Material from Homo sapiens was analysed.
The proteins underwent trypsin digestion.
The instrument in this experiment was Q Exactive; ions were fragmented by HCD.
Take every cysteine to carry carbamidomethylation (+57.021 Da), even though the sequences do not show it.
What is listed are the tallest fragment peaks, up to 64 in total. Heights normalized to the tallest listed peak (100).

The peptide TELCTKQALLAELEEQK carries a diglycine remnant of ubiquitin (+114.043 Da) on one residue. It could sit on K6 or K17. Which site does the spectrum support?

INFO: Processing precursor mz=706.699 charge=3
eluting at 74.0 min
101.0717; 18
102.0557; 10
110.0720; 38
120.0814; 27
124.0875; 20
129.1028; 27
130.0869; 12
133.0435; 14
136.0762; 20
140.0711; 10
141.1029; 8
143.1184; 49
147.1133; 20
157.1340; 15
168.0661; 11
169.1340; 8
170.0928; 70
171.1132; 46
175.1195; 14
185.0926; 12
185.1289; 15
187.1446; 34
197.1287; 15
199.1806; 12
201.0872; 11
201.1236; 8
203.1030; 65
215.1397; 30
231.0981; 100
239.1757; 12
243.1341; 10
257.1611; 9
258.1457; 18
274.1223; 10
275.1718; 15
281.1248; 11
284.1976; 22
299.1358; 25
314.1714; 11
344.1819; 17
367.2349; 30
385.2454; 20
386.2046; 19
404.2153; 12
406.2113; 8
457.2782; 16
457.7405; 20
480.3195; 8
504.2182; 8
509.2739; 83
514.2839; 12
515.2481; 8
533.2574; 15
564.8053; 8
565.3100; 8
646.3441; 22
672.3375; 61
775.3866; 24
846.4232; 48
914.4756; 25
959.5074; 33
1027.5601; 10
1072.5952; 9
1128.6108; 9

The modification is assigned to K6: TELCTK[GG]QALLAELEEQK. The assignment to K6 agrees with y6 at 775.3866, y7 at 846.4232 and y8 at 959.5074, while the assignment to K17 does not.

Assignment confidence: very high, 99%
Interpreted peaks: y1 at 147.1133; y2 at 275.1718; y3 at 404.2153; y4 at 533.2574; y5 at 646.3441; y6 at 775.3866; y7 at 846.4232; y8 at 959.5074; y9 at 1072.5952; b2 at 231.0981; b3 at 344.1819; b4 at 504.2182; y1-H2O at 129.1028; y1-NH3 at 130.0869; y2-H2O at 257.1611; y2-NH3 at 258.1457; y3-H2O at 386.2046; y4-H2O at 515.2481; a2 at 203.1030; int LAE at 314.1714; immonium Q at 101.0717; immonium E at 102.0557; immonium C(cam) at 133.0435